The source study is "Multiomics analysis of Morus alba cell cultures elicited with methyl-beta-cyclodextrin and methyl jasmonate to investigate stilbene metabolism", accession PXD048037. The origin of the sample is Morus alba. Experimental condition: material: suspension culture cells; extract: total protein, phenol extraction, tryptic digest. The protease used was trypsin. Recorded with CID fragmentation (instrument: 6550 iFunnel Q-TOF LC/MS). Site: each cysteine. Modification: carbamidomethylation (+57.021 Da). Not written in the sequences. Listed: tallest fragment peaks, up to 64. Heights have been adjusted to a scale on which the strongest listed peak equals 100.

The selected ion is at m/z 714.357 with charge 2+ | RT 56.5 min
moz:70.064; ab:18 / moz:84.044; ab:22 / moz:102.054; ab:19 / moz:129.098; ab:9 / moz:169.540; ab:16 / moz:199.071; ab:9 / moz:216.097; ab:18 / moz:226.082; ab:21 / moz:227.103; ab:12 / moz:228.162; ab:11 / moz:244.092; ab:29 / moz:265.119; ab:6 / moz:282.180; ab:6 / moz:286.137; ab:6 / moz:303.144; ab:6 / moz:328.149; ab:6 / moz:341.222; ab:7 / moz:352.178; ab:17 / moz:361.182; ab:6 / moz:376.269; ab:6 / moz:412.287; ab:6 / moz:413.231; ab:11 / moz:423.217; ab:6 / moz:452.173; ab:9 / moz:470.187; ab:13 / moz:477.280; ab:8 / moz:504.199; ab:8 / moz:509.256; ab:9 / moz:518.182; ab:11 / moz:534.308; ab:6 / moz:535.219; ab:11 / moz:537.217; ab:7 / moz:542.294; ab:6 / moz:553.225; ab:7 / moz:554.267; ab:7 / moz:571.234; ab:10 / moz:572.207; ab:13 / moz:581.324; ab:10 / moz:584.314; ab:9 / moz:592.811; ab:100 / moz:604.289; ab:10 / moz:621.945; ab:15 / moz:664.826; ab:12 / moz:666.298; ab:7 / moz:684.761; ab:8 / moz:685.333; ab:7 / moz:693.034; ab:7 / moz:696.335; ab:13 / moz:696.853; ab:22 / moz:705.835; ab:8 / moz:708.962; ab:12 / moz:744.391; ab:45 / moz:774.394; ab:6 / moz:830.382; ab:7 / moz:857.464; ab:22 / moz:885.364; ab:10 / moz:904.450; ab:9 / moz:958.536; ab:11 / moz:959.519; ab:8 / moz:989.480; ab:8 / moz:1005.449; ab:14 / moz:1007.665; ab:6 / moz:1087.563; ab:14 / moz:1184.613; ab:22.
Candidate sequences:
1) ENPETIYSFTVK	secure, 99%
Formula: C65H98N14O22; Monoisotopic mass: 1426.6980 Da
Annotation:
moz:70.064; ab:18; id:immonium P / moz:84.044; ab:22; id:immonium E-18 / moz:102.054; ab:19; id:a(1) / moz:129.098; ab:9; id:n/a / moz:169.540; ab:16; id:n/a / moz:199.071; ab:9; id:n/a / moz:216.097; ab:18; id:a(2) / moz:226.082; ab:21; id:b(2)-18 / moz:227.103; ab:12; id:internal-PE / moz:228.162; ab:11; id:n/a / moz:244.092; ab:29; id:b(2) / moz:265.119; ab:6; id:n/a / moz:282.180; ab:6; id:n/a / moz:286.137; ab:6; id:n/a / moz:303.144; ab:6; id:n/a / moz:328.149; ab:6; id:internal-PET / moz:341.222; ab:7; id:n/a / moz:352.178; ab:17; id:n/a / moz:361.182; ab:6; id:n/a / moz:376.269; ab:6; id:n/a / moz:412.287; ab:6; id:n/a / moz:413.231; ab:11; id:n/a / moz:423.217; ab:6; id:n/a / moz:452.173; ab:9; id:b(4)-18 / moz:470.187; ab:13; id:b(4) / moz:477.280; ab:8; id:n/a / moz:504.199; ab:8; id:n/a / moz:509.256; ab:9; id:n/a / moz:518.182; ab:11; id:n/a / moz:534.308; ab:6; id:n/a / moz:535.219; ab:11; id:n/a / moz:537.217; ab:7; id:n/a / moz:542.294; ab:6; id:n/a / moz:553.225; ab:7; id:b(5)-18 / moz:554.267; ab:7; id:n/a / moz:571.234; ab:10; id:b(5) / moz:572.207; ab:13; id:n/a / moz:581.324; ab:10; id:y(5) / moz:584.314; ab:9; id:n/a / moz:592.811; ab:100; id:y(10)^2+ / moz:604.289; ab:10; id:n/a / moz:621.945; ab:15; id:n/a / moz:664.826; ab:12; id:n/a / moz:666.298; ab:7; id:n/a / moz:684.761; ab:8; id:n/a / moz:685.333; ab:7; id:n/a / moz:693.034; ab:7; id:n/a / moz:696.335; ab:13; id:n/a / moz:696.853; ab:22; id:n/a / moz:705.835; ab:8; id:parent-17^2+ / moz:708.962; ab:12; id:n/a / moz:744.391; ab:45; id:y(6) / moz:774.394; ab:6; id:n/a / moz:830.382; ab:7; id:n/a / moz:857.464; ab:22; id:y(7) / moz:885.364; ab:10; id:n/a / moz:904.450; ab:9; id:n/a / moz:958.536; ab:11; id:n/a / moz:959.519; ab:8; id:n/a / moz:989.480; ab:8; id:n/a / moz:1005.449; ab:14; id:n/a / moz:1007.665; ab:6; id:n/a / moz:1087.563; ab:14; id:y(9) / moz:1184.613; ab:22; id:y(10).